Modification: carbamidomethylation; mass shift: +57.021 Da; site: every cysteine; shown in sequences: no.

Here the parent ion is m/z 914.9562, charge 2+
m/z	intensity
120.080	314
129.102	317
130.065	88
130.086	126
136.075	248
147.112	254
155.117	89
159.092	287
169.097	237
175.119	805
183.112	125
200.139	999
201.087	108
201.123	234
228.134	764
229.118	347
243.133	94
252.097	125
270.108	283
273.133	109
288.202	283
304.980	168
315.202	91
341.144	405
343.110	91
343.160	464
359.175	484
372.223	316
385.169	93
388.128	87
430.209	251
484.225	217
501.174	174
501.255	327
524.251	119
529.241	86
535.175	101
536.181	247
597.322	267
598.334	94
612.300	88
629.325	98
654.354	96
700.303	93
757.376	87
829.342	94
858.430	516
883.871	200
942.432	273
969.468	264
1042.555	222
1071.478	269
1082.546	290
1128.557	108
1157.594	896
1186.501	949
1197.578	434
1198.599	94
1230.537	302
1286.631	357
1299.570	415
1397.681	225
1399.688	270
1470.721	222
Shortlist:
1. NIMALEN[Deamidated]AITQQEGPAK [99%]
Elemental formula: C77H129N21O28S; Precursor error: -3.2 ppm; Intensity explained: 38%; Protein match: Tektin-1 (Tekt1, Q9DAJ2); Measured neutral mass: 1827.898 Da; Residues the ladder does not order: N1-I2, A8-I9, Q12-E13, P15-A16
What each peak is:
  147.11 y1
  315.20 y3
  372.22 y4
  629.33 y6
  757.38 y7
  858.43 y8
  1042.56 y10
  1157.59 y11
  1286.63 y12
  1399.69 y13
  1470.72 y14
  228.13 b2
  359.18 b3
  430.21 b4
  129.10 y1-H2O
  130.09 y1-NH3
  201.12 y2-NH3
  612.30 y6-NH3
  200.14 a2

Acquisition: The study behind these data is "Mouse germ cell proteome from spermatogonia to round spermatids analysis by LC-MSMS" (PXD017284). Sample source (organism): Mus musculus. Experimental condition: material: male germ cells; time: round spermatids; fraction: fraction 1. Enzyme: trypsin. Fragmentation: HCD; instrument: Q Exactive HF.